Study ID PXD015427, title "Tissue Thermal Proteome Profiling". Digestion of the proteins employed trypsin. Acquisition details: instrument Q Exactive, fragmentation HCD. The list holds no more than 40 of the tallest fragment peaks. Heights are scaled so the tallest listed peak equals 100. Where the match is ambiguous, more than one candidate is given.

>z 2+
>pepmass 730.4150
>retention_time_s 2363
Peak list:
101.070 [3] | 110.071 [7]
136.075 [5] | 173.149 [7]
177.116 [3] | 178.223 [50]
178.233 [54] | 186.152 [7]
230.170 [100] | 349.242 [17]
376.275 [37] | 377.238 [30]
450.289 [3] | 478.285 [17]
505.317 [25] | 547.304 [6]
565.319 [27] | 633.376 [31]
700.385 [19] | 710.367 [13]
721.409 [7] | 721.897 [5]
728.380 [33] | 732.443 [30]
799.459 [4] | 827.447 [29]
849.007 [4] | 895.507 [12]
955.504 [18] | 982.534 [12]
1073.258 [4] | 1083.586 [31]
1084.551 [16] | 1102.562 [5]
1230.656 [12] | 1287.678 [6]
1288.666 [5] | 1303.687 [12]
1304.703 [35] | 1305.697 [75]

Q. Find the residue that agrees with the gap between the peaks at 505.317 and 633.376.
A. The spacing comes out at 128.059. That corresponds to glutamine (Q), residue mass 128.059.

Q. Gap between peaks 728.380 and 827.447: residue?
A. Spacing 99.067 -> valine (V), residue mass 99.068.

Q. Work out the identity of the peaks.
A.
  376.275 y1 +K[TMT6plex]
  505.317 y2 +E
  633.376 y3 +Q
  732.443 y4 +V
  895.507 y5 +Y
  982.534 y6 +S
  1083.586 y7 +T
  377.238 b1 +[TMT6plex]-F
  478.285 b2 +T
  565.319 b3 +S
  728.380 b4 +Y
  827.447 b5 +V
  955.504 b6 +Q
  1084.551 b7 +E
  547.304 b3-18
  710.367 b4-18
  349.242 a1
  450.289 a2
  700.385 a4
  799.459 a5
  721.409 p-18(2+)
  721.897 p-17(2+)
  101.070 Imm-Q
  136.075 Imm-Y
  230.170 tag ion

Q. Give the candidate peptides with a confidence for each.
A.
1) [TMT6plex]-FTSYVQEK[TMT6plex], 0.99

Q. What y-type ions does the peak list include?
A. y1, y2, y3, y4, y5, y6 and y7.